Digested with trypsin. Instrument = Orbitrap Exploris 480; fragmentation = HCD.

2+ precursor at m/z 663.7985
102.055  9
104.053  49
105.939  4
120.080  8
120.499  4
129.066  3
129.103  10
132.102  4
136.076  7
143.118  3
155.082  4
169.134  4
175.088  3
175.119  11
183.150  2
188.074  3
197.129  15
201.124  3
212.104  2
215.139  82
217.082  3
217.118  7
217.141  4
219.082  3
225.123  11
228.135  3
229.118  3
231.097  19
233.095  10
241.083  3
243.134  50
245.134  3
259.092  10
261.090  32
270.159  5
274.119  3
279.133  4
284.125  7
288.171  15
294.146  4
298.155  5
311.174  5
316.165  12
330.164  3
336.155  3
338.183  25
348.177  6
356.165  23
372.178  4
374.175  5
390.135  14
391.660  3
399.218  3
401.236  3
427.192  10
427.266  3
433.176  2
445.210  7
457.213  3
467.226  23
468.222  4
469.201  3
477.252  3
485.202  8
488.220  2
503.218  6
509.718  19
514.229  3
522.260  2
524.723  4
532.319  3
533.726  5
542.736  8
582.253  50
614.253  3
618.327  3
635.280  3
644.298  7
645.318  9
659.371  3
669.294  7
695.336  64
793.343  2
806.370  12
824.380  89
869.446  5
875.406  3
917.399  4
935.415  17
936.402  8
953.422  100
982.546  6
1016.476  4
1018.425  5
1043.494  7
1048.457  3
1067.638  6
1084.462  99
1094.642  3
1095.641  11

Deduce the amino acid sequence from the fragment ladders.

Precursor (2+) at m/z 663.7985: neutral mass 1325.582 Da.

y ladder from the C-terminus, baseline water + proton = 19.018:
y1 175.119: +156.101 = R
y2 338.183: +163.064 = Y
y3 467.226: +129.043 = E
y4 582.253: +115.027 = D
y5 695.336: +113.083 = L/I
y6 824.380: +129.044 = E
y7 953.422: +129.042 = E
y8 1084.462: +131.040 = M
MH+ minus the last y ion: 242.13 = maybe E + L/I, or K + N; order not shown

Take a proton (1.007) as the start and read the b series from the N-terminus:
b2 243.134: +242.127 = maybe E + L/I, or K + N; order not shown
b3 374.175: +131.041 = M
b4 503.218: +129.043 = E

From these steps alone: <gap 242.127>MEELDEYR. Mass does not tell L from I, so L stands for either.

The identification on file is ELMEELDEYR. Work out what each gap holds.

242.127 = EL (calculated 242.127)
Its calculated mass is 1325.581 Da, and the precursor gives 1325.582.

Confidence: secure
Peaks accounted for:
m/z 102.055: a1
m/z 104.053: imm. M
m/z 136.076: imm. Y
m/z 175.119: y1
m/z 201.124: int. LD-CO
m/z 215.139: a2
m/z 225.123: b2-H2O
m/z 229.118: int. LD
m/z 231.097: int. EE-CO
m/z 233.095: int. ME-CO
m/z 241.083: int. EE-H2O
m/z 243.134: b2
m/z 245.134: int. LM
m/z 259.092: int. EE
m/z 261.090: int. ME
m/z 338.183: y2
m/z 356.165: b3-H2O
m/z 372.178: int. EEL
m/z 374.175: b3
m/z 390.135: int. MEE
m/z 467.226: y3
m/z 485.202: b4-H2O
m/z 503.218: b4
m/z 533.726: y8-H2O^2+
m/z 542.736: y8^2+
m/z 582.253: y4
m/z 614.253: b5-H2O
m/z 695.336: y5
m/z 806.370: y6-H2O
m/z 824.380: y6
m/z 935.415: y7-H2O
m/z 936.402: y7-NH3
m/z 953.422: y7
m/z 1084.462: y8